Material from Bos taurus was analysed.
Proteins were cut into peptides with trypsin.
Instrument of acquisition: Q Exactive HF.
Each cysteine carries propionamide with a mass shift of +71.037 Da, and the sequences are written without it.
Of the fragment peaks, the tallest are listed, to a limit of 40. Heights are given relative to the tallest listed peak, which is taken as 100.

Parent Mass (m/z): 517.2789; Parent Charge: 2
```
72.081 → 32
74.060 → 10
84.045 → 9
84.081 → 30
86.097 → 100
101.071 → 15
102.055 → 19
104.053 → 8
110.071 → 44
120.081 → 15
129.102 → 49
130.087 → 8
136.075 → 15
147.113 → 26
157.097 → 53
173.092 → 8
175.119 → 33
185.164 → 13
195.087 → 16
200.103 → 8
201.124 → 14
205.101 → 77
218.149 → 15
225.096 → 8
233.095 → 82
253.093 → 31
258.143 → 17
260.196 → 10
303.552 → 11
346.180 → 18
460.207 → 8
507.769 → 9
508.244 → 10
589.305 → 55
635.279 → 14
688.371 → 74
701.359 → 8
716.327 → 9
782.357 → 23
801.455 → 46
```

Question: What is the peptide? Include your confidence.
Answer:
1. TMIVSQAQR (confidence 98%)

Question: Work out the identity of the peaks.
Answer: 72.08 -> immonium V, 74.06 -> a1, 84.05 -> immonium Q-NH3, 86.10 -> immonium L/I, 101.07 -> immonium Q, 104.05 -> immonium M, 175.12 -> y1, 200.10 -> internal QA, 205.10 -> a2, 233.10 -> b2, 346.18 -> b3, 589.31 -> y5, 688.37 -> y6, 801.46 -> y7

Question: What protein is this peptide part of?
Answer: Integrin alpha-2 (ITGA2, P53710), residues 717 to 725.

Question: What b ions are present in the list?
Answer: b2 and b3.

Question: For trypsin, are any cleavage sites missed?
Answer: Zero missed sites.